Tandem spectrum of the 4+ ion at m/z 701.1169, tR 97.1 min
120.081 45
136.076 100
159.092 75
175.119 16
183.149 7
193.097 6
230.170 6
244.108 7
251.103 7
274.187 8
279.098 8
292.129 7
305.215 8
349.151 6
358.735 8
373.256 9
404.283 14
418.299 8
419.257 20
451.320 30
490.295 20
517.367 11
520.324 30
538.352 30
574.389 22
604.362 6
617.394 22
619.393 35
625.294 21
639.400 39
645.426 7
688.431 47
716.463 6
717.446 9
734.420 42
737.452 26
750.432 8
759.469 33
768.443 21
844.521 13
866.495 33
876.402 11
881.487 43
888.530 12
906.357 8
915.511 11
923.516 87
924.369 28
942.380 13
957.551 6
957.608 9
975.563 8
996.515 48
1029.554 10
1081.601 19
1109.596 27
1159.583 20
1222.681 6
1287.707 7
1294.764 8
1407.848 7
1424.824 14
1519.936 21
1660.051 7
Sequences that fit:
#1 [TMTpro]-VLGYEGWLAGYQMNFETSK[TMTpro]: 99%
Molecular formula: C117[13C]14H195N25[15N]4O36S | Theoretical neutral mass: 2800.4391 Da | Precursor error: -0.2 ppm | Matched intensity: 49% | Bonds covered: 14 of 18 | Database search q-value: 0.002 | Source protein: Non-selective voltage-gated ion channel VDAC1 (Vdac1, Q9Z2L0) | Cleavage: one end was not made by the enzyme | Order not shown by the fragments: A9-M13
Fragment annotation:
m/z 120.081: F immonium
m/z 136.076: Y immonium
m/z 159.092: W immonium
m/z 244.108: int GW
m/z 292.129: int YQ
m/z 305.215: whole tag
m/z 349.151: int GYQ
m/z 404.283: b1
m/z 451.320: y1
m/z 517.367: b2
m/z 538.352: y2
m/z 574.389: b3
m/z 639.400: y3
m/z 737.452: b4
m/z 750.432: y4-H2O
m/z 768.443: y4
m/z 866.495: b5
m/z 915.511: y5
m/z 923.516: b6
m/z 1029.554: y6
m/z 1081.601: a7
m/z 1109.596: b7
m/z 1222.681: b8

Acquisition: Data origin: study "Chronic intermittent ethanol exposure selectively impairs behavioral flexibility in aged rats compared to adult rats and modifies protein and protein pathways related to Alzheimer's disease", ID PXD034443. In terms of species, the sample is from Rattus norvegicus. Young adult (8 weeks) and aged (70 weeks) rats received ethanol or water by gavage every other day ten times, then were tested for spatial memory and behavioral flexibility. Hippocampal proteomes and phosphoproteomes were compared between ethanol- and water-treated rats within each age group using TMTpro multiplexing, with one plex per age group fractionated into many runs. Recorded for this sample: material: hippocampus; time: aged (70 weeks old at start); tmt mix: ethanol gavage and water gavage rats; fraction: 13. The digesting enzyme was trypsin. The spectra were recorded on Q Exactive HF.